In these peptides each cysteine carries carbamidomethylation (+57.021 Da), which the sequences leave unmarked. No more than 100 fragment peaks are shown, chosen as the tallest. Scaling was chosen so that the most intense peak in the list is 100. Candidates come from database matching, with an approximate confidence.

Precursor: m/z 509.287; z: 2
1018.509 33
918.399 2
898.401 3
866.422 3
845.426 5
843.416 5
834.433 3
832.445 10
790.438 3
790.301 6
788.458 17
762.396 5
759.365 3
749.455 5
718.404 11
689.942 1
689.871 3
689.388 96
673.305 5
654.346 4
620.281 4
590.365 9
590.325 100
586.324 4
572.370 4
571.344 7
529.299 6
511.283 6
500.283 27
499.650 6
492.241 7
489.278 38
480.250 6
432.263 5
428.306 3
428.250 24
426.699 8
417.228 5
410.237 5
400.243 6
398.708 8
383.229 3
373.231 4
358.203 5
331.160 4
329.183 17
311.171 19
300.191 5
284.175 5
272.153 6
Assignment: GATVVTGGK[Lactyl]R
Confidence: highly likely, 90%
Modified residues: lactylation on K9
Elemental formula: C42H76N14O15
Matched intensity: 65%
Backbone bonds with an ion: 5 of 9
Protein: Succinate-semialdehyde dehydrogenase, mitochondrial (Aldh5a1, Q8BWF0)
Residues: 391-400
Residues the ladder does not order: G1-T3, G8-R10
Explained peaks:
- y5, 590.325
- y6, 689.388
- y4, 489.278
- p-H2O^2+, 500.283
- b5, 428.250
- b4-H2O, 311.171
- y7, 788.458
- b4, 329.183
- b6-H2O, 511.283
- b6, 529.299
- b5-H2O, 410.237
- y3, 432.263
- internal-TVV, 300.191
- y2-NH3, 358.203
- b7, 586.324

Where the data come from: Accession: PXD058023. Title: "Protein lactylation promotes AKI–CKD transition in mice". Species sampled: Mus musculus. Sample conditions: material: kidney. Proteins were digested with trypsin. Mass spectrometer: timsTOF Pro. Fragments with a clear isotope pattern were recalculated as singly charged ions.